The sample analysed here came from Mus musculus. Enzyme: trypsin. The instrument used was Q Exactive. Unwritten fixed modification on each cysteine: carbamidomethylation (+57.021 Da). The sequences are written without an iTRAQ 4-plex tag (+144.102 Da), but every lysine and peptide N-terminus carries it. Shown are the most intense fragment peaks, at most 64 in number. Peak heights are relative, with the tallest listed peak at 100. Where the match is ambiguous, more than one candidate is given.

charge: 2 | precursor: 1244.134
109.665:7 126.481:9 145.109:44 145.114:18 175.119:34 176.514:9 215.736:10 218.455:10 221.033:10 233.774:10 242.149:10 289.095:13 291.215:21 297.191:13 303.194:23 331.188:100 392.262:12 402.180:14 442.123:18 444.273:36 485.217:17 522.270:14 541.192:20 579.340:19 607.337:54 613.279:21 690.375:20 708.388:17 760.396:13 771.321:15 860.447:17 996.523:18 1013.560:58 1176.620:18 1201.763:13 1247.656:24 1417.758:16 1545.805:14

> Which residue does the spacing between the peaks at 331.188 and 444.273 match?
Subtraction gives 113.085, which matches the residue mass of leucine or isoleucine (L/I) (113.084).

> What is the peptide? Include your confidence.
* WLYTSM[Oxidation]QGIAYPGGICQILR - high, 99%

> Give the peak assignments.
{"cleaved tag": 145.109, "y1": 175.119, "internal-QI": 242.149, "internal-CQ": 289.095, "a1": 303.194, "b1": 331.188, "internal-ICQ": 402.180, "b2": 444.273, "internal-PGGIC": 485.217, "a3": 579.340, "b3": 607.337, "internal-PGGICQ": 613.279, "b4-H2O": 690.375, "b4": 708.388, "y9-NH3": 996.523, "y9": 1013.560, "y10": 1176.620, "y11": 1247.656, "y13": 1417.758, "y14": 1545.805}

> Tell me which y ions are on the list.
y1, y9, y10, y11, y13 and y14.

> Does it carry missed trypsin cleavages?
None present.

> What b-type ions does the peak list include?
b1, b2, b3 and b4.

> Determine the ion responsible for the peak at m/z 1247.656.
The peak at m/z 1247.656 comes from y11, that is, the last 11 residues (AYPGGICQILR), charge 1+.